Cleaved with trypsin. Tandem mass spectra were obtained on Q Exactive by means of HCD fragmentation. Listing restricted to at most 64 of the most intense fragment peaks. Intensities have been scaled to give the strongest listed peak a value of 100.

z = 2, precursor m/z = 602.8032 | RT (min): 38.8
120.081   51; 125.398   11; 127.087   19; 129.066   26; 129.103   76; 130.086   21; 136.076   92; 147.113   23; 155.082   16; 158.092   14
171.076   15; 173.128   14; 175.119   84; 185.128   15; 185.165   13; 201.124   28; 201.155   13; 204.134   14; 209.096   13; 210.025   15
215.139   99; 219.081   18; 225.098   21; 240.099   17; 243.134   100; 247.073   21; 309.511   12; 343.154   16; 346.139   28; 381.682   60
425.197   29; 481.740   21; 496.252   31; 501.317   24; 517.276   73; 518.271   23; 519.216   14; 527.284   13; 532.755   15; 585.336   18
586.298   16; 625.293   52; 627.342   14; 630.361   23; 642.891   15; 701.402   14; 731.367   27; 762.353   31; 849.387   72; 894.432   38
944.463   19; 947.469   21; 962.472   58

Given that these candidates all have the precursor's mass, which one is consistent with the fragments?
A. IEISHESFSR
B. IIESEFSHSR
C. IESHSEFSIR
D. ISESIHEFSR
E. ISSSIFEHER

Candidate A: IEISHESFSR. Count the b and y ions that match: 10 for A, 5 for B, 4 for C, 2 for D and 2 for E.

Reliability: very high, 99%
Fragment assignments:
120.081 → F immonium
158.092 → y1-NH3
173.128 → int(IS-CO)
175.119 → y1
201.124 → int(IS)
215.139 → a2
225.098 → int(SH)
243.134 → b2
381.682 → y6++
425.197 → y7++
481.740 → y8++
496.252 → y4
625.293 → y5
762.353 → y6
849.387 → y7
944.463 → y8-H2O
962.472 → y8